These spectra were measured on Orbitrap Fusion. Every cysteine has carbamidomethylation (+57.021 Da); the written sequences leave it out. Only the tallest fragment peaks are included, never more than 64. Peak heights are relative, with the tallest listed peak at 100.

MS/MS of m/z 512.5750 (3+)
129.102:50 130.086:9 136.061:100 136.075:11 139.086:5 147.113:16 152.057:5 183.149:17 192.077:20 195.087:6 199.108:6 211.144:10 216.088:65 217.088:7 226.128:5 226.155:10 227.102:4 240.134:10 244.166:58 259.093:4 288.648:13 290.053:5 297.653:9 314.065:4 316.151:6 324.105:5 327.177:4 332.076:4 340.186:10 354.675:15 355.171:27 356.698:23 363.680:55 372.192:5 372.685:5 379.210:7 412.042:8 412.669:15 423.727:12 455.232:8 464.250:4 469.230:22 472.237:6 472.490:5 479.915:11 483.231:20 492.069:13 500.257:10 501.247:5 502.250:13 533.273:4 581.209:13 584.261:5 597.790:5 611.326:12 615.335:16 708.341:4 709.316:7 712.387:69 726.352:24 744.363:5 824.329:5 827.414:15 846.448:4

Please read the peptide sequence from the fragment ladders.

Precursor m/z 512.5750, charge 3+, neutral mass 1534.703 Da.

y series, C-terminal end first, starting from the mass of water plus a proton (19.018):
y1 147.113: +128.095 = K
y2 244.166: +97.053 = P
y4 502.250: +258.084 = tentatively E + E
y5 615.335: +113.085 = L/I
y6 712.387: +97.052 = P
y7 827.414: +115.027 = D
Final y -> MH+: 708.30 = a stretch that the mass alone does not identify

From the N-terminus, the b series, with one proton (1.007) as its origin:
b2 324.105: +323.098 = a gap that could be C(+57.02) + Y
b4 581.209: +257.104 = a gap that could be A + W, or E + Q
b6 824.329: +243.120 = a gap that could be D + K, or G + W, or R + S

Between the cleavages of b 581.209 and y 827.414, by the precursor mass: 128.09 = K

These singly charged ions give only part of the sequence: {323.098}{257.104}KDPL{258.084}PK. I and L are not distinguished.

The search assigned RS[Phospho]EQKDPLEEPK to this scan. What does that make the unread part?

323.098 = RS[Phospho] (calculated 323.099)
257.104 = EQ (calculated 257.101)
258.084 = EE (calculated 258.085)
Its calculated mass is 1534.703 Da, and the precursor gives 1534.703.

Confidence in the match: 0.99
Fragment matches: y1-H2O 129.102, y1-NH3 130.086, y1 147.113, internal PL-CO 183.149, internal EP-CO 199.108, internal PL 211.144, b2-H3PO4 226.128, y2-H2O 226.155, internal EP 227.102, y2 244.166, internal EE 259.093, b2 324.105, internal PLE 340.186, b3-H3PO4 355.171, y6²⁺ 356.698, b6-H3PO4²⁺ 363.680, internal QKD 372.192, b6²⁺ 412.669, internal PLEE 469.230, precursor-H3PO4³⁺ 479.915, b4-H3PO4 483.231, y4 502.250, b9-H3PO4²⁺ 533.273, b4 581.209, b10-H3PO4²⁺ 597.790, b5-H3PO4 611.326, y5 615.335, y6 712.387, b6-H3PO4 726.352, b6 824.329, y7 827.414